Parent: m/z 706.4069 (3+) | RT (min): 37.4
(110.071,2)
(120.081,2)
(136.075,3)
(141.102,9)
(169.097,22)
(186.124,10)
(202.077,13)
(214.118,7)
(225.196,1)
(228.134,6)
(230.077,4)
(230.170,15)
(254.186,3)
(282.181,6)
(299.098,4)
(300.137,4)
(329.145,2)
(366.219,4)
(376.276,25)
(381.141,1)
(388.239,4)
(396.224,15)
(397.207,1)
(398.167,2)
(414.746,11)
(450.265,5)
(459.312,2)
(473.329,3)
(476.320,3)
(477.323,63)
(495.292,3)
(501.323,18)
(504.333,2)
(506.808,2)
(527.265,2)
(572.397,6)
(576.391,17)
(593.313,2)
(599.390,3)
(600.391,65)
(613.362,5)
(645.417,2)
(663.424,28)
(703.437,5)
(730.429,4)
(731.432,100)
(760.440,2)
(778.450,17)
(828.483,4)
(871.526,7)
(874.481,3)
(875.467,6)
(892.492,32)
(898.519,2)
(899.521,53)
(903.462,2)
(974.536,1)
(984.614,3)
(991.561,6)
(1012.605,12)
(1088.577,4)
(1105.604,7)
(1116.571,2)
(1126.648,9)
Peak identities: 376.276: y1, 477.323: y2, 576.391: y3, 663.424: y4, 778.450: y5, 892.492: y6, 991.561: y7, 1105.604: y8, 388.239: b2, 501.323: b3, 600.391: b4, 731.432: b5, 828.483: b6, 899.521: b7, 1012.605: b8, 1126.648: b9, 459.312: y2-H2O, 645.417: y4-H2O, 760.440: y5-H2O, 874.481: y6-H2O, 875.467: y6-NH3, 974.536: y7-NH3, 1088.577: y8-NH3, 473.329: a3, 572.397: a4, 703.437: a5, 871.526: a7, 984.614: a8, 141.102: internal-PA-CO, 169.097: internal-PA, 186.124: internal-NV-CO, 214.118: internal-NV, 228.134: internal-IN, 230.077: internal-ND, 282.181: internal-PAI, 300.137: internal-MPA, 329.145: internal-VND, 396.224: internal-PAIN, 495.292: internal-PAINV, 230.170: cleaved tag
Proposed peptides:
* [TMT6plex]-GTLVMPAINVNDSVTK[TMT6plex] (very high)
Mods: a TMT 6/10/11-plex tag on the N-terminus and a TMT 6/10/11-plex tag on K16 | Formula: C87[13C]8H163N21[15N]2O28S | Theoretical neutral mass: 2116.1968 Da | Share of listed intensity explained: 88% | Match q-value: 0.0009 | Precursor neutral mass: 2116.199 Da | Peptide ends: one end was not made by the enzyme | Residues whose order the peaks leave open: G1-T2

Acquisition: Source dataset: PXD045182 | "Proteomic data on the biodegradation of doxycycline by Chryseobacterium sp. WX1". The material is from Chryseobacterium sp. P567. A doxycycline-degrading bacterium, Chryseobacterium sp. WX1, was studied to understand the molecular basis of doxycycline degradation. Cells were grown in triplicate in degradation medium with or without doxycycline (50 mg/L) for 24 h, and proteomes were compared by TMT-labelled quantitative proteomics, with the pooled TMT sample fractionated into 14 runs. Recorded for this sample: strain: WX1; material: cells; time: 24 h; medium: doxycycline degradation medium. The proteins underwent trypsin digestion. Instrument and fragmentation method: Orbitrap Exploris 480, HCD.